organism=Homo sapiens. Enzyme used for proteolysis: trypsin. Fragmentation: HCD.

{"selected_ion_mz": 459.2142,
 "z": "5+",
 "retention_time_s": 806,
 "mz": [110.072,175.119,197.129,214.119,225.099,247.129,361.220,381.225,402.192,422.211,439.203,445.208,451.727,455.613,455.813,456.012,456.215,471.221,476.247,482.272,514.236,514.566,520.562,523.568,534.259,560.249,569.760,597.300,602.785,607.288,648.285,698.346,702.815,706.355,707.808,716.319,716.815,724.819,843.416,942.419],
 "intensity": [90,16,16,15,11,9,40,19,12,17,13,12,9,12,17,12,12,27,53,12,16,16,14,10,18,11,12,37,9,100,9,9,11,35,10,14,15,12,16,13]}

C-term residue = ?
That is arginine (R).

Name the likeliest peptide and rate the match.
QLRTDTEDEHSHHVMDSVR
Chance of being right: 99%

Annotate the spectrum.
m/z 607.288: y5
m/z 110.072: H immonium
m/z 476.247: y4
m/z 361.220: y3
m/z 597.300: b5-NH3
m/z 706.355: y6
m/z 471.221: b8-H2O++
m/z 381.225: b3-NH3
m/z 534.259: y9++
m/z 455.813: p-NH3^5
m/z 422.211: y7++
m/z 175.119: y1
m/z 843.416: y7
m/z 716.815: b12-NH3++
m/z 716.319: b12-H2O++
m/z 942.419: b8-NH3
m/z 455.613: p-H2O^5
m/z 724.819: y12++
m/z 456.012: p-NH3^5 M+1
m/z 456.215: p-NH3^5 M+2
m/z 445.208: y11+++
m/z 402.192: y10+++
m/z 482.272: b4-NH3
m/z 560.249: y14+++
m/z 225.099: int. HS
m/z 698.346: b6-NH3
m/z 648.285: b11-NH3++
m/z 602.785: y10++

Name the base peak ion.
You are looking at y5 at m/z 607.288, which corresponds to the last 5 residues (MDSVR), charge 1+.